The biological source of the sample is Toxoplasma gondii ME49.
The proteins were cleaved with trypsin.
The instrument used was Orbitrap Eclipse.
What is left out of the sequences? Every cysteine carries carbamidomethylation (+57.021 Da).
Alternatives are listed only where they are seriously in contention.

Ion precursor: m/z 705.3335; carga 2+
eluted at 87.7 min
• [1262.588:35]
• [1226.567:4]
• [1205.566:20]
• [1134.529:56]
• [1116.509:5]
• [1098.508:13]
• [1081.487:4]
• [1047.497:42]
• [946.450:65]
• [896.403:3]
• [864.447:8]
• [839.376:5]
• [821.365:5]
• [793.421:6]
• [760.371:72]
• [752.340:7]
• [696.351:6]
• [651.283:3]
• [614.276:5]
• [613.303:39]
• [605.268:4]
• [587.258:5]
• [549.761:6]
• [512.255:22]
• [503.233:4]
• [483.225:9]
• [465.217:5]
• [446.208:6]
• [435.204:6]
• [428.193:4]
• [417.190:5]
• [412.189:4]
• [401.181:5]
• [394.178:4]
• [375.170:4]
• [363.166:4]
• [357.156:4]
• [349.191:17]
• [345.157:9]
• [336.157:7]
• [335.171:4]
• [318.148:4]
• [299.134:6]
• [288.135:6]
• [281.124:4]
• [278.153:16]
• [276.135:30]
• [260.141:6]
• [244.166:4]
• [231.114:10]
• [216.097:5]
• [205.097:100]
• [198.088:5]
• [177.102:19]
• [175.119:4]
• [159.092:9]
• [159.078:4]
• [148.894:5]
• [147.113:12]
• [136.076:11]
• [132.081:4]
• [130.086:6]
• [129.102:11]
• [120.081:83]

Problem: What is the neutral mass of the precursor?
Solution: Computed: 1408.652 Da. Method: (m/z − 1.00728) × 2.

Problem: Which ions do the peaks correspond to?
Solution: 147.113 is y1; 278.153 is y2; 349.191 is y3; 512.255 is y4; 613.303 is y5; 760.371 is y6; 946.450 is y7; 1047.497 is y8; 1134.529 is y9; 1205.566 is y10; 1262.588 is y11; 205.097 is b2; 276.135 is b3; 363.166 is b4; 129.102 is y1-H2O; 130.086 is y1-NH3; 260.141 is y2-H2O; 465.217 is y7-NH3(2+); 1116.509 is y9-H2O; 345.157 is b4-H2O; 446.208 is b5-H2O; 177.102 is a2; 335.171 is a4; 159.078 is int AS; 198.088 is int GAS-H2O; 216.097 is int GAS; 288.135 is int TW; 318.148 is int TYA-H2O; 336.157 is int TYA; 394.178 is int FTY-H2O; 412.189 is int FTY; 417.190 is int TWF-H2O; 435.204 is int TWF; 483.225 is int FTYA; 120.081 is imm F; 136.076 is imm Y; 159.092 is imm W

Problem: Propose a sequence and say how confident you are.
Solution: FGASTWFTYAMK
ID confidence: 0.99

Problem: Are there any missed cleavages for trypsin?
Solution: None were missed.

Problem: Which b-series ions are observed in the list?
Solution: b2, b3 and b4.

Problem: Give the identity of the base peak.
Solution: The annotation at m/z 205.097 is b2, which stands for the first 2 residues (FG), charge 1+.

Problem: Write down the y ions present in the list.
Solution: y1, y2, y3, y4, y5, y6, y7, y8, y9, y10 and y11.